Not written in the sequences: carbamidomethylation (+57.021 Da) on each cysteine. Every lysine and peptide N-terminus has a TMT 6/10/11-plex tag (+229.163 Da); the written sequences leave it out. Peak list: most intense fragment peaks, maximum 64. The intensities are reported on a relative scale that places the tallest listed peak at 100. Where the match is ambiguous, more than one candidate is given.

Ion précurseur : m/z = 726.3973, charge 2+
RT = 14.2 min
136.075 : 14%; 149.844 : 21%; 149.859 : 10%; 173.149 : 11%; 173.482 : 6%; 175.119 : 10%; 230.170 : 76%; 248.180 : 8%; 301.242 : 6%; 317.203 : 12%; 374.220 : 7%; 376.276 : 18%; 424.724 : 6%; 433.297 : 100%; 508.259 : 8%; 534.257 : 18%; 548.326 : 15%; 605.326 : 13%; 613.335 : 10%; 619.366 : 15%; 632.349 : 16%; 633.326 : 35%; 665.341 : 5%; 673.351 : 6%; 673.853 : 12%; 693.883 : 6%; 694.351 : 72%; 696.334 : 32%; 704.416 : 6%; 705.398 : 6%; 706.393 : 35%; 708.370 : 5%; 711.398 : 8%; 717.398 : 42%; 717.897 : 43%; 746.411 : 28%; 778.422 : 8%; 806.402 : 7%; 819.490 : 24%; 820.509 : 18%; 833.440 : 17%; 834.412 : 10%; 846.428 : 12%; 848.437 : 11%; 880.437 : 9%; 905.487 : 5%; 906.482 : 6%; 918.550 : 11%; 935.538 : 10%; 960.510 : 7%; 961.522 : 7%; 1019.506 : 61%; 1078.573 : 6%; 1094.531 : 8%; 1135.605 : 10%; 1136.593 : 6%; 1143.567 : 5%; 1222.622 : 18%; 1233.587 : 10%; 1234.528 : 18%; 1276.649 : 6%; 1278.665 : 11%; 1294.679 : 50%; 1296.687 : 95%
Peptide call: SGCVLSADGK (99%)
Mods: only the fixed ones
Chemical formula: C55[13C]8H108N14[15N]2O20S
Monoisotopic mass: 1450.7856 Da
Precursor mass error: -3.8 ppm
Intensity explained: 49%
Backbone bonds with an ion: 9 of 9
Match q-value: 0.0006
Assignments: 230.170 [tag ion], 317.203 [b1], 374.220 [b2], 376.276 [y1], 433.297 [y2], 534.257 [b3], 548.326 [y3], 605.326 [a4], 619.366 [y4], 633.326 [b4], 706.393 [y5], 717.398 [precursor-H2O²⁺], 717.897 [precursor-NH3²⁺], 746.411 [b5], 819.490 [y6], 833.440 [b6], 918.550 [y7], 1019.506 [b8], 1078.573 [y8], 1135.605 [y9]

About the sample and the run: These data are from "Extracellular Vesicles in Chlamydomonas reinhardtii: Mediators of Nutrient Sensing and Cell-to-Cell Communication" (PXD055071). Origin (species): Chlamydomonas reinhardtii. Experimental condition: material: extracellular vesicles from culture medium. The peptides result from digestion with trypsin. How were the spectra acquired? On Orbitrap Fusion, using HCD.